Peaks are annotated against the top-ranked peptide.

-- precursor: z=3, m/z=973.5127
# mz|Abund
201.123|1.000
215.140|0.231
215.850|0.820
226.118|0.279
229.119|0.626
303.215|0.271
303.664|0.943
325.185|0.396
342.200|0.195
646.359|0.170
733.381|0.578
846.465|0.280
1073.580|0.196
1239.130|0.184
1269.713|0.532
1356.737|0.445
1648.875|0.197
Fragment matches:
mz,ion
201.123,a2
215.140,IT internal
226.118,PQ internal
229.119,b2
303.215,y2
325.185,PQV internal
342.200,b3
646.359,y5
733.381,y6
846.465,y7
1073.580,y9
1269.713,y11
1356.737,y12
1648.875,y14
Leading candidate: DIITPQVLENFYESPVNIISIDDKR - 0.90
Modified residues: none
Chemical formula: C131H208N32O43
Calculated mass: 2917.5073 Da
Precursor mass error: +3.1 ppm
Bond coverage: 10 of 24
Protein's organism: Streptococcus mutans
Precursor neutral mass: 2917.516 Da

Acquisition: Origin (species): Streptococcus mutans serotype C. Bligh and Dyer protein extraction, trypsin/Lys-C digestion, nanoLC on C18 with a 260 min gradient, Q Exactive HF Orbitrap, label-free, data-dependent acquisition. Sample details: material: cytoplasmic membrane; medium: Terleckyj defined medium; genotype: wild type. For digestion, trypsin was used. Note that the instrument was Q Exactive HF.